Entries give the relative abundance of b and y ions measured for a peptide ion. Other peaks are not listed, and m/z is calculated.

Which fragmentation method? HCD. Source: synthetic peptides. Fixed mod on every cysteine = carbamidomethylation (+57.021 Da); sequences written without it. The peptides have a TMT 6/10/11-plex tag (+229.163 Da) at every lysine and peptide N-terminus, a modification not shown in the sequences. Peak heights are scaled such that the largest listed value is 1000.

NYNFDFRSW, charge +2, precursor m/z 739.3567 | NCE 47
1. 205.0972 | 340 y1+
2. 292.1292 | 270 y2+
3. 344.2131 | 1000 b1+
4. 448.2303 | 90 y3+
5. 507.2765 | 530 b2+
6. 595.2987 | 780 y4+
7. 621.3194 | 720 b3+
8. 710.3256 | 20 y5+
9. 768.3878 | 110 b4+
10. 883.4147 | 490 b5+
11. 1030.4832 | 40 b6+
12. 1134.5004 | 60 y8+

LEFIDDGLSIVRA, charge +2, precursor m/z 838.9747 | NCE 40
1. 246.1561 | 70 y2+
2. 343.2543 | 370 b1+
3. 345.2245 | 70 y3+
4. 458.3085 | 40 y4+
5. 472.2969 | 600 b2+
6. 545.3406 | 50 y5+
7. 619.3653 | 330 b3+
8. 658.4246 | 20 y6+
9. 715.4461 | 1000 y7+
10. 732.4493 | 180 b4+
11. 794.4508 | 30 b12++
12. 847.4763 | 220 b5+
13. 945.5000 | 80 y9+
14. 962.5032 | 240 b6+
15. 1019.5247 | 270 b7+
16. 1058.5841 | 50 y10+
17. 1132.6088 | 60 b8+
18. 1205.6525 | 90 y11+
19. 1219.6407 | 80 b9+
20. 1332.7249 | 10 b10+
21. 1334.6951 | 70 y12+

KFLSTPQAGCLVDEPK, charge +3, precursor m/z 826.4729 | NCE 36
1. 237.1679 | 20 y2++
2. 294.2177 | 20 b1++
3. 367.7519 | 70 b2++
4. 376.2757 | 330 y1+
5. 424.2939 | 100 b3++
6. 467.8099 | 190 b4++
7. 473.3285 | 1000 y2+
8. 518.3338 | 400 b5++
9. 587.4281 | 110 b1+
10. 602.3711 | 390 y3+
11. 630.8895 | 520 b7++
12. 666.4080 | 280 b8++
13. 694.9188 | 270 b9++
14. 717.3980 | 580 y4+
15. 721.8792 | 70 y11++
16. 734.4965 | 80 b2+
17. 774.9341 | 320 b10++
18. 816.4664 | 370 y5+
19. 831.4761 | 110 b11++
20. 847.5806 | 120 b3+
21. 881.0103 | 40 b12++
22. 929.5505 | 170 y6+
23. 934.6126 | 180 b4+
24. 938.5238 | 110 b13++
25. 1003.0450 | 30 b14++
26. 1035.6603 | 300 b5+
27. 1089.5812 | 90 y7+
28. 1146.6027 | 180 y8+
29. 1217.6398 | 110 y9+
30. 1260.7716 | 70 b7+
31. 1331.8087 | 40 b8+
32. 1345.6984 | 40 y10+
33. 1388.8302 | 50 b9+
34. 1442.7511 | 60 y11+

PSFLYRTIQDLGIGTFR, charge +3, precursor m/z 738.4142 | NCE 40
1. 175.1190 | 660 y1+
2. 322.1874 | 90 y2+
3. 414.2550 | 120 b2+
4. 480.2565 | 150 y4+
5. 497.2896 | 130 b6++
6. 561.3234 | 340 b3+
7. 593.3406 | 60 y5+
8. 604.3555 | 50 b8++
9. 650.3621 | 270 y6+
10. 668.3848 | 40 b9++
11. 674.4075 | 480 b4+
12. 725.8983 | 640 b10++
13. 763.4461 | 1000 y7+
14. 782.4402 | 100 b11++
15. 810.9510 | 400 b12++
16. 837.4708 | 130 b5+
17. 867.4930 | 60 b13++
18. 878.4730 | 210 y8+
19. 896.0038 | 140 b14++
20. 900.4938 | 60 y15++
21. 1006.5316 | 280 y9+
22. 1020.0618 | 110 b16++
23. 1119.6157 | 170 y10+
24. 1220.6633 | 220 y11+

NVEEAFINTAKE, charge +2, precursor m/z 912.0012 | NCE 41
1. 344.2131 | 1000 b1+
2. 443.2816 | 390 b2+
3. 505.3183 | 330 y2+
4. 572.3242 | 480 b3+
5. 576.3555 | 210 y3+
6. 677.4031 | 160 y4+
7. 701.3668 | 540 b4+
8. 772.4039 | 590 b5+
9. 791.4460 | 230 y5+
10. 904.5301 | 110 y6+
11. 919.4723 | 360 b6+
12. 1032.5563 | 100 b7+
13. 1051.5985 | 50 y7+
14. 1122.6356 | 40 y8+
15. 1146.5992 | 70 b8+
16. 1251.6782 | 20 y9+
17. 1318.6841 | 10 b10+

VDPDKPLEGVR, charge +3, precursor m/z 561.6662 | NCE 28
1. 175.1190 | 67 y1+
2. 331.2088 | 67 y3+
3. 444.2656 | 533 b2+
4. 507.3052 | 67 b5++
5. 514.3267 | 467 y7++
6. 620.3666 | 1000 y9++
7. 656.3453 | 167 b4+
8. 676.8950 | 133 b8++
9. 677.8801 | 33 y10++
10. 705.4056 | 67 b9++
11. 754.9399 | 67 b10++

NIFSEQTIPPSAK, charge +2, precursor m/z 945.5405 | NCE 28
1. 344.2131 | 50 b1+
2. 376.2757 | 70 y1+
3. 447.3128 | 30 y2+
4. 457.2972 | 90 b2+
5. 534.3448 | 20 y3+
6. 604.3656 | 60 b3+
7. 631.3976 | 50 y4+
8. 691.3976 | 30 b4+
9. 728.4504 | 1000 y5+
10. 820.4402 | 60 b5+
11. 841.5345 | 50 y6+
12. 942.5822 | 40 y7+
13. 948.4988 | 60 b6+
14. 1049.5465 | 140 b7+
15. 1070.6407 | 30 y8+
16. 1162.6306 | 360 b8+
17. 1199.6833 | 10 y9+
18. 1286.7153 | 30 y10+
19. 1433.7838 | 30 y11+

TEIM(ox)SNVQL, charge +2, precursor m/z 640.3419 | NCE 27
1. 132.1019 | 27 y1+
2. 260.1605 | 747 y2+
3. 359.2289 | 120 y3+
4. 460.2605 | 93 b2+
5. 573.3445 | 387 b3+
6. 720.3799 | 560 b4+
7. 807.4120 | 160 b5+
8. 921.4549 | 773 b6+
9. 1020.5233 | 1000 b7+
10. 1148.5819 | 27 b8+

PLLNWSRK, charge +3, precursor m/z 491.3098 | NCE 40
1. 266.6920 | 30 y2++
2. 310.2081 | 50 y3++
3. 327.2230 | 40 b1+
4. 376.2757 | 1000 y1+
5. 403.2477 | 60 y4++
6. 440.3070 | 820 b2+
7. 460.2692 | 60 y5++
8. 516.8112 | 110 y6++
9. 532.3768 | 20 y2+
10. 548.8269 | 100 b7++
11. 553.3911 | 540 b3+
12. 573.3533 | 140 y7++
13. 619.4089 | 60 y3+
14. 667.4340 | 790 b4+
15. 805.4882 | 80 y4+
16. 853.5134 | 80 b5+
17. 919.5311 | 160 y5+
18. 1032.6152 | 130 y6+
19. 1145.6992 | 130 y7+

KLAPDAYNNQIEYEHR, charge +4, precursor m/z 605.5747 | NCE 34
1. 175.1190 | 174 y1+
2. 302.6455 | 14 y4++
3. 312.1779 | 159 y2+
4. 350.7597 | 14 b2++
5. 386.2783 | 188 b3++
6. 423.7089 | 29 y6++
7. 441.2205 | 58 y3+
8. 492.3181 | 551 b5++
9. 527.8367 | 1000 b6++
10. 544.7596 | 14 y8++
11. 604.2838 | 232 y4+
12. 609.3683 | 638 b7++
13. 666.3898 | 449 b8++
14. 723.4113 | 188 b9++
15. 733.3264 | 420 y5+
16. 787.4406 | 116 b10++
17. 846.4105 | 217 y6+
18. 974.4690 | 43 y7+

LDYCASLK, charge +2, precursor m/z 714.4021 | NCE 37
1. 343.2543 | 260 b1+
2. 376.2757 | 690 y1+
3. 458.2812 | 1000 b2+
4. 489.3598 | 250 y2+
5. 576.3918 | 300 y3+
6. 621.3445 | 280 b3+
7. 647.4290 | 200 y4+
8. 781.3752 | 270 b4+
9. 807.4596 | 270 y5+
10. 852.4123 | 200 b5+
11. 939.4443 | 310 b6+
12. 970.5229 | 360 y6+
13. 1052.5284 | 130 b7+
14. 1085.5498 | 300 y7+